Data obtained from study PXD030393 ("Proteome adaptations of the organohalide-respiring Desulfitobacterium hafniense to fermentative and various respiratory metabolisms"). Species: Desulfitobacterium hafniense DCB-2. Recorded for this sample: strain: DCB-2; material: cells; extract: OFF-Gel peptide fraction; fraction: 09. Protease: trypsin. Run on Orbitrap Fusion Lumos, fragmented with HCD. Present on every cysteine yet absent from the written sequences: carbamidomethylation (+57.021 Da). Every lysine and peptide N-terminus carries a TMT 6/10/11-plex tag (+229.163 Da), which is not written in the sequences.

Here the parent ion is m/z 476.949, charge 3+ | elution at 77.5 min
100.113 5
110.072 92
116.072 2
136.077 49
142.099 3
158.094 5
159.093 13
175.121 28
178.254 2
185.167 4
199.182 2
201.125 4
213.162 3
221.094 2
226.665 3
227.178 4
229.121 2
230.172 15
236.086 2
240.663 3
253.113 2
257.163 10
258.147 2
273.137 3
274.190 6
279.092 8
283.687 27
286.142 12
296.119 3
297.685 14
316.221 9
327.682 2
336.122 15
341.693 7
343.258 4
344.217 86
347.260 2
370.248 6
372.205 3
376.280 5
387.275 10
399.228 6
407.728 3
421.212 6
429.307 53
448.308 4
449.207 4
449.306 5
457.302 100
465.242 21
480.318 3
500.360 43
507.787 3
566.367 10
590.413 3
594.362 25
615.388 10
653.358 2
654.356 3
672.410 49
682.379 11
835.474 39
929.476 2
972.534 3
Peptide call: NIHYGDILVR (very high)
Mods: only the fixed ones
Elemental formula: C62[13C]4H106N17[15N]O17
Monoisotopic mass: 1427.8088 Da
Intensity explained: 84%
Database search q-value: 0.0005
Source protein: Restriction modification system DNA specificity domain protein (Dhaf_3951, B8FSH6)
Protein positions: 238-247
Species: Desulfitobacterium hafniense
Peak labels:
- b2+, 457.302
- H immonium, 110.072
- b1+, 344.217
- a2+, 429.307
- y6+, 672.410
- Y immonium, 136.077
- y4+, 500.360
- y7+, 835.474
- y1+, 175.121
- b3+, 594.362
- b6++, 465.242
- YGD internal, 336.122
- cleaved tag, 230.172
- b3++, 297.685
- GDI internal, 286.142
- a3+, 566.367
- y2-NH3+, 257.163
- y3+, 387.275
- y5+, 615.388
- a1+, 316.221
- y3-NH3+, 370.248
- y2+, 274.190
- GDIL internal, 399.228
- y1-NH3+, 158.094
- IL internal, 227.178
- LV-CO internal, 185.167
- YGDI internal, 449.207
- DI-CO internal, 201.125
- LV internal, 213.162
- b5++, 407.728
- y8+, 972.534
- DI internal, 229.121
- b6+, 929.476
- IL-CO internal, 199.182
- YG internal, 221.094